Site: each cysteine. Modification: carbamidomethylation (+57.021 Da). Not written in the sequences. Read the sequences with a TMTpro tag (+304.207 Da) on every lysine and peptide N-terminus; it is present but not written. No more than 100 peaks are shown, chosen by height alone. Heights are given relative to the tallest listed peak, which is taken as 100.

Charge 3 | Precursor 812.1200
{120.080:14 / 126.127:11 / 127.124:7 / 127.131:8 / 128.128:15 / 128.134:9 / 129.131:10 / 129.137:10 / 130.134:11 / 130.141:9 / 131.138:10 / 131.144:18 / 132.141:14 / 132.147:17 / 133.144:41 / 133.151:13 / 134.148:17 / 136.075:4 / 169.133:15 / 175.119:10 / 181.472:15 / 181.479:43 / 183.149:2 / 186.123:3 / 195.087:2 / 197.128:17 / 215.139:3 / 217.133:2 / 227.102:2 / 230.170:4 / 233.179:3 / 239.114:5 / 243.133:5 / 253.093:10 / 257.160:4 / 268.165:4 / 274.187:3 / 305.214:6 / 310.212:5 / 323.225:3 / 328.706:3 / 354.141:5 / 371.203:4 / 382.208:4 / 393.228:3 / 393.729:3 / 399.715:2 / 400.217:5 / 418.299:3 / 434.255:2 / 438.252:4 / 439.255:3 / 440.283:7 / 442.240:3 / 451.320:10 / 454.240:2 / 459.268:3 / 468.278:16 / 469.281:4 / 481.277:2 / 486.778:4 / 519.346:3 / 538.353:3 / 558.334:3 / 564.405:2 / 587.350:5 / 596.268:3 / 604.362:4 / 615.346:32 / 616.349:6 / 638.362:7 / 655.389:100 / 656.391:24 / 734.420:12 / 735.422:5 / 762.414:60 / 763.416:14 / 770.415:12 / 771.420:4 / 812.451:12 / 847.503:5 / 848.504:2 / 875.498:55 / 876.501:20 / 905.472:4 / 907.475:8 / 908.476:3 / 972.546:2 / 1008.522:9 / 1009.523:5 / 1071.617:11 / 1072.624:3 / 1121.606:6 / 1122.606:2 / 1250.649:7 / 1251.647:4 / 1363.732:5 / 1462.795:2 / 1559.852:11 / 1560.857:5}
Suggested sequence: YFFLPVIELTHDPVANVR (prob. 99%)
Formula: C110[13C]7H177N25[15N]2O29; Monoisotopic mass: 2433.3381 Da; Error: +0.0 ppm; Intensity explained: 85%; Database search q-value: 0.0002; Protein match: Serine/threonine-protein phosphatase 4 regulatory subunit 4 (Ppp4r4, Q8C0Y0); Protein positions: 607-624; Organism: Mus musculus
Assignments: 655.389 (y6), 762.414 (b3), 875.498 (b4), 133.144 (reporter ion), 615.346 (b2), 656.391 (y6 13C), 876.501 (b4 13C), 131.144 (reporter ion), 134.148 (reporter ion), 132.147 (reporter ion), 197.128 (internal PV), 468.278 (b1), 169.133 (internal PV-CO), 128.128 (reporter ion), 120.080 (Imm-F), 763.416 (b3 13C), 132.141 (reporter ion), 133.151 (reporter ion), 770.415 (y7), 734.420 (a3), 130.134 (reporter ion), 1559.852 (y14), 126.127 (reporter ion), 1071.617 (b6), 131.138 (reporter ion), 253.093 (internal HD), 129.131 (reporter ion), 129.137 (reporter ion), 175.119 (y1), 1008.522 (y9), 128.134 (reporter ion), 130.141 (reporter ion), 907.475 (y8), 127.131 (reporter ion), 638.362 (y6-NH3), 1250.649 (y11), 127.124 (reporter ion), 440.283 (a1), 305.214 (cleaved tag), 616.349 (b2 13C), 1121.606 (y10), 239.114 (internal TH), 1560.857 (y14 13C), 310.212 (internal LPV), 1009.523 (y9 13C), 243.133 (internal IE), 587.350 (a2), 847.503 (a4), 1363.732 (y12), 735.422 (a3 13C), 354.141 (internal THD), 257.160 (y2-NH3), 382.208 (internal PVAN), 136.075 (Imm-Y), 1251.647 (y11 13C), 371.203 (y3-NH3), 771.420 (y7 13C), 469.281 (b1 13C), 268.165 (internal PVA), 459.268 (y4), 1072.624 (b6 13C), 439.255 (internal PVIE), 215.139 (internal LT), 442.240 (y4-NH3), 908.476 (y8 13C), 558.334 (y5), 274.187 (y2), 972.546 (b5), 481.277 (internal PVANV), 848.504 (a4 13C), 1462.795 (y13), 454.240 (y8(2+)), 1122.606 (y10 13C)

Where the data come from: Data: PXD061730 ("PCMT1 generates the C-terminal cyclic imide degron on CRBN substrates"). Organisms in this study: Homo sapiens and Mus musculus. Experimental condition: run type: fraction series; material: hippocampus; tmt channels: wild type and Crbn knockout mice (4 each); fraction: 10. The protein sample was treated with trypsin for digestion. Precursors were fragmented using HCD; instrument: Orbitrap Eclipse.